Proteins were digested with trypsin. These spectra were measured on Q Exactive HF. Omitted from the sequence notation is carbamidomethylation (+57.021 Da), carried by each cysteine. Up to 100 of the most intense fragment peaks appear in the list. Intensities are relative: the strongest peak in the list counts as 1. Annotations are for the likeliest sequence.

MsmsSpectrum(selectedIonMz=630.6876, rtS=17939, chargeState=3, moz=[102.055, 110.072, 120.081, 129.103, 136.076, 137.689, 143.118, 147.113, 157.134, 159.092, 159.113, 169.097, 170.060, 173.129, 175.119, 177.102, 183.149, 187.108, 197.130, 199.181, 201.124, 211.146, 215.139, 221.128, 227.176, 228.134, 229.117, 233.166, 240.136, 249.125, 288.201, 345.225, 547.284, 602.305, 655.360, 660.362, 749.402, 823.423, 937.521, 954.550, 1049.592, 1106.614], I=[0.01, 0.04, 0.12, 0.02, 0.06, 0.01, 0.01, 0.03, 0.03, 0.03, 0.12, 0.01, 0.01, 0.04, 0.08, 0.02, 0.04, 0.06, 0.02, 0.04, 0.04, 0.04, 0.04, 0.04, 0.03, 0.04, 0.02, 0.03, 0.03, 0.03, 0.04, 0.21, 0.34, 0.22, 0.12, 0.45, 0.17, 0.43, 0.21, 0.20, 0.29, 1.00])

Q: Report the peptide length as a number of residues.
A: Residues: 17.

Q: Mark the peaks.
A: 175.119 is y1+; 345.225 is y3+; 547.284 is y5+; 660.362 is y6+; 823.423 is y7+; 1049.592 is y9+; 1106.614 is y10+; 187.108 is b2+; 954.550 is b9+; 169.097 is b2-H2O+; 159.113 is a2+; 173.129 is internal LS-CO; 199.181 is internal LL-CO; 201.124 is internal LS; 227.176 is internal LL; 229.117 is internal DL; 110.072 is imm. H; 120.081 is imm. F; 136.076 is imm. Y

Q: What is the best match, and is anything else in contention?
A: SVLLFSHGLLYLSDLGR [secure, 99%]

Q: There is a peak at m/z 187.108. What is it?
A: m/z 187.108 = b2+; the first 2 residues (SV), charge 1+.